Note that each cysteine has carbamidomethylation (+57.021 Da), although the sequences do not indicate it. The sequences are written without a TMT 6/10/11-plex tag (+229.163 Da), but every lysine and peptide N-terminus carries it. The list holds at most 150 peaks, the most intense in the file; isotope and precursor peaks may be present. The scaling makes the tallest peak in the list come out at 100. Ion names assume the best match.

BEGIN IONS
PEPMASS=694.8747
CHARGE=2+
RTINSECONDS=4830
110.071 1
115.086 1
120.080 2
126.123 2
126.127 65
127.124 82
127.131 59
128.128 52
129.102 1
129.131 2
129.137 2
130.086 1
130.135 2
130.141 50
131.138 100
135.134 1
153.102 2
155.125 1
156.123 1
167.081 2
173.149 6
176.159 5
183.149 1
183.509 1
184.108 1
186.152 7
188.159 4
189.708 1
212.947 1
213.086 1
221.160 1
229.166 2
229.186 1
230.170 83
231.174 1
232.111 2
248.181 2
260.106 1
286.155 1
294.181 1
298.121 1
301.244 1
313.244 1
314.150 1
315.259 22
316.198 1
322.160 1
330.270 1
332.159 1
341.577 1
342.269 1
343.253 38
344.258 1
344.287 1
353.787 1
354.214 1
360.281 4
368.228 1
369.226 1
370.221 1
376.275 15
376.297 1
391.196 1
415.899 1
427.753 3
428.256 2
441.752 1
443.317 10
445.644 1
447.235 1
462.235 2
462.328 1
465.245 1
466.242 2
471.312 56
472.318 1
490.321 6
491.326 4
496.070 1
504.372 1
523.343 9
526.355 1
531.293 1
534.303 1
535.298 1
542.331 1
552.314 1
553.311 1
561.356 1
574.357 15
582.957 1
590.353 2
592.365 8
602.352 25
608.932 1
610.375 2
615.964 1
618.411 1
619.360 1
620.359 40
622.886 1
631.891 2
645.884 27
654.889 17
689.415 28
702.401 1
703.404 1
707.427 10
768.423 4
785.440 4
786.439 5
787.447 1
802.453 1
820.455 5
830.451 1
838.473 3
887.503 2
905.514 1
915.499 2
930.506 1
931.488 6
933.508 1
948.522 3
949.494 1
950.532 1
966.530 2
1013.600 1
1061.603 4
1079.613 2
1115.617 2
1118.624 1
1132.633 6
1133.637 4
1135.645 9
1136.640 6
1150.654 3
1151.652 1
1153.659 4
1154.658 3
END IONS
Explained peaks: 120.080 = F immonium; 126.123 = reporter ion; 126.127 = reporter ion; 127.124 = reporter ion; 127.131 = reporter ion; 128.128 = reporter ion; 129.131 = reporter ion; 129.137 = reporter ion; 130.135 = reporter ion; 130.141 = reporter ion; 131.138 = reporter ion; 230.170 = tag ion; 231.174 = tag ion iso1; 232.111 = int. QM-28; 260.106 = int. QM; 315.259 = a1; 343.253 = b1; 344.258 = b1 iso1; 376.275 = y1; 443.317 = a2; 471.312 = b2; 472.318 = b2 iso1; 523.343 = y2; 574.357 = a3; 592.365 = y3-98; 602.352 = b3; 645.884 = parent-98^2; 689.415 = y4-98; 768.423 = b5-98; 820.455 = y5-98; 915.499 = b6-98; 948.522 = y6-98
Best candidate: LQMPS(+79.97)FK
Match confidence: 99%
Not ruled out: n/a
Mods: phosphorylation on S5
Calculated mass: 1387.7341 Da
Precursor mass error: +0.6 ppm
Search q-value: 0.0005
Protein match: Protein AHNAK2 (AHNAK2, Q8IVF2)

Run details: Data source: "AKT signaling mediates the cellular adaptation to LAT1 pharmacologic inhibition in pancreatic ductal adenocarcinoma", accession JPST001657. Material from Homo sapiens was analysed. The study asks how pancreatic cancer cells adapt to pharmacologic inhibition of the amino acid transporter LAT1. MIA PaCa-2 cells were treated with the LAT1 inhibitor JPH203, and a second experiment combined it with the AKT inhibitor MK-2206. Each experiment is one TMT-multiplexed set: the phosphoproteomics set was enriched by IMAC and run as several fractions, and the combination set was run as two runs. Protease for the digest: trypsin. Mass spectrometer: Q Exactive.